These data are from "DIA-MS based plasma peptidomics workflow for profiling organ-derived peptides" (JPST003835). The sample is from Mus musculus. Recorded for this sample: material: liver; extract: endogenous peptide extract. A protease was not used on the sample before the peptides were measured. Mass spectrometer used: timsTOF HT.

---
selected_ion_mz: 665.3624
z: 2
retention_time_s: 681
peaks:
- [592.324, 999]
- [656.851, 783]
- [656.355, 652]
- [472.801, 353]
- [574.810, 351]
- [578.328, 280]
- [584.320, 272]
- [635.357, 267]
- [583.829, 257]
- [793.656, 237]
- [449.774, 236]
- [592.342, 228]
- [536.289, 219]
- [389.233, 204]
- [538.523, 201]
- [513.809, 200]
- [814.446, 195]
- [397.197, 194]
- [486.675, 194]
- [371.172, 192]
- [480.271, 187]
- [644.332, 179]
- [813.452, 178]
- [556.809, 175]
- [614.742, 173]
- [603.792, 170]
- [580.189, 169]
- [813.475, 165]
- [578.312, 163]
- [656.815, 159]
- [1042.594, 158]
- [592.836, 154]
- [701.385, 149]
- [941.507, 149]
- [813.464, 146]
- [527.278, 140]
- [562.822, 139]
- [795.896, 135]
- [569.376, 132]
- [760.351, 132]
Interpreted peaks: 1042.594 = y8; 813.452 = b7; 941.507 = b8; 592.324 = b10^2+; 527.278 = b9-17^2+; 656.355 = prec-18^2+; 656.851 = prec-17^2+
Sequences that fit:
1. ESARQKLQELQ [0.85]
2. none of these [0.15]
PTMs: none; Elemental formula: C55H96N18O20; Error: +4.1 ppm; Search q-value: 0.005; Measured neutral mass: 1328.710 Da; Order taken from the database: E1-A3, R4-L7, E9-L10